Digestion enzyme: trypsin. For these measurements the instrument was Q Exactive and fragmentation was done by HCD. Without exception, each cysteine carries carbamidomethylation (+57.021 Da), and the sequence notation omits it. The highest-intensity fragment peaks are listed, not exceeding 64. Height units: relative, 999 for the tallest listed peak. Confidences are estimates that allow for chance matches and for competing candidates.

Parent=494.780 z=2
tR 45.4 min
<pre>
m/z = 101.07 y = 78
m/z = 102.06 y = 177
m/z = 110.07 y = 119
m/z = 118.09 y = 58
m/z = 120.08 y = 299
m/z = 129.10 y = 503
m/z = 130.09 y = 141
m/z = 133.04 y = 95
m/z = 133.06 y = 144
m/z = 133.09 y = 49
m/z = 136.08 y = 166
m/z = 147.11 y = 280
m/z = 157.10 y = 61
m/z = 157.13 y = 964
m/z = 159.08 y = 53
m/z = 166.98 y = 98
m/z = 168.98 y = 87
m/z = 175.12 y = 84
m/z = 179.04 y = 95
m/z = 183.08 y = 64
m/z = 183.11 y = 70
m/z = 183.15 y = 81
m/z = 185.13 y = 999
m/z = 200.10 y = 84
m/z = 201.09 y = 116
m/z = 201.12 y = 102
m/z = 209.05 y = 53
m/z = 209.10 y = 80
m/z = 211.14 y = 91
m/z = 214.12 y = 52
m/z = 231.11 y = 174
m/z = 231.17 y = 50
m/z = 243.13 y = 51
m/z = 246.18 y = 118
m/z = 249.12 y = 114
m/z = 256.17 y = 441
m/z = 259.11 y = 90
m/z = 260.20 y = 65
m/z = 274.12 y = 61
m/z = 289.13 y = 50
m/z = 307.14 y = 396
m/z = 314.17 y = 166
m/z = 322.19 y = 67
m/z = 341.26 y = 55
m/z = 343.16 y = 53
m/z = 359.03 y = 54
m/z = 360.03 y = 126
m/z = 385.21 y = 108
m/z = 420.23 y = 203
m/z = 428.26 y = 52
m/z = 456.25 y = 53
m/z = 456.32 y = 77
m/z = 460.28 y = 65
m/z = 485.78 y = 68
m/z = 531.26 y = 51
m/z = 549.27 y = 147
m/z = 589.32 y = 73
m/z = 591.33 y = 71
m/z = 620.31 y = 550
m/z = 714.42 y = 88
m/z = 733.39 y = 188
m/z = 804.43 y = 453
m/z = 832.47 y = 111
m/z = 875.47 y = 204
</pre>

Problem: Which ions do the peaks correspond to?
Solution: [(147.11, "y1 +K"), (307.14, "y2 +C"), (420.23, "y3 +L"), (549.27, "y4 +E"), (620.31, "y5 +A"), (733.39, "y6 +I"), (804.43, "y7 +A"), (875.47, "y8 +A"), (185.13, "b2 +LA"), (256.17, "b3 +A"), (129.10, "y1-H2O"), (130.09, "y1-NH3"), (289.13, "y2-H2O"), (531.26, "y4-H2O"), (157.13, "a2"), (485.78, "precursor-H2O^2"), (183.08, "internal-AE-H2O"), (201.09, "internal-AE"), (243.13, "internal-EL"), (274.12, "internal-LC"), (314.17, "internal-IAE"), (385.21, "internal-AIAE"), (102.06, "immonium E"), (133.04, "immonium C(cam)")]

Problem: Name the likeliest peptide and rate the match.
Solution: LAAIAELCK, 0.99

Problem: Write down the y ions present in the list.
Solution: y1, y2, y3, y4, y5, y6, y7 and y8.

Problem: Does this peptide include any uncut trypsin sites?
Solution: It has none.